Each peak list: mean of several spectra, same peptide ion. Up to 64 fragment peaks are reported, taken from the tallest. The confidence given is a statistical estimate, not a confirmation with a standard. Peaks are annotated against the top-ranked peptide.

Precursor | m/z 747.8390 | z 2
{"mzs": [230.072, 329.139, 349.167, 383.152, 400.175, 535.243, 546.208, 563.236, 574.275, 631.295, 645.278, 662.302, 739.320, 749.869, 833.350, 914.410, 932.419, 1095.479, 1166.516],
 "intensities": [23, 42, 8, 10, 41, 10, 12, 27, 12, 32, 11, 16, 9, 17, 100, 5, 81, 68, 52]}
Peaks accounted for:
- 230.072: b2
- 329.139: b3
- 349.167: y3
- 383.152: b4-NH3
- 400.175: b4
- 535.243: a5
- 546.208: b5-NH3
- 563.236: b5
- 574.275: y5
- 631.295: y6
- 645.278: b6-NH3
- 662.302: b6
- 739.320: parent-NH3 2+
- 833.350: y8
- 914.410: y9-H2O
- 932.419: y9
- 1095.479: y10
- 1166.516: y11
Peptide call: DNVAYVSDGPQSDK
Assignment confidence: 99%
PTMs: none; Monoisotopic mass: 1493.6634 Da; Backbone bonds with an ion: 8 of 13

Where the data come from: This one is from Zea mays. Fragmentation | CID.